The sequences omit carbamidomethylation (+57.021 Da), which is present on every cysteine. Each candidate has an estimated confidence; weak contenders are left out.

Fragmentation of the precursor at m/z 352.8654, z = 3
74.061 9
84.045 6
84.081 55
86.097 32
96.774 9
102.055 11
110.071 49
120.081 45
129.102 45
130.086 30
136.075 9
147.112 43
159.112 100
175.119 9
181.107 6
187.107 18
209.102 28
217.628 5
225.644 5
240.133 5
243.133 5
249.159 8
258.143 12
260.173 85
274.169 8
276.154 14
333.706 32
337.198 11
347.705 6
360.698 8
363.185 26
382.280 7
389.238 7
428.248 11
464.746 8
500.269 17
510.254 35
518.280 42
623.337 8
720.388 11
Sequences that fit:
1. HAKPLFSEK	99%
Matched intensity: 57%
Backbone bonds with an ion: 7 of 8
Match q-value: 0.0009
Cleavage: one end was not made by the enzyme
Order not fixed by the main ion series: H1-A2
Peaks accounted for: 84.081 [immonium K-NH3], 110.071 [immonium H], 129.102 [y1-H2O], 120.081 [immonium F], 147.112 [y1], 510.254 [y4], 86.097 [immonium L/I], 130.086 [y1-NH3], 209.102 [b2], 363.185 [y3], 276.154 [y2], 258.143 [y2-H2O], 102.055 [immonium E], 337.198 [b3], 720.388 [y6], 74.061 [y1²⁺], 360.698 [y6²⁺], 623.337 [y5], 274.169 [b5²⁺], 347.705 [b6²⁺], 84.045 [immonium E-H2O], 181.107 [a2], 217.628 [b4²⁺]

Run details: Protein digestion was performed with trypsin. The spectra come from Q Exactive, and fragmentation was by HCD.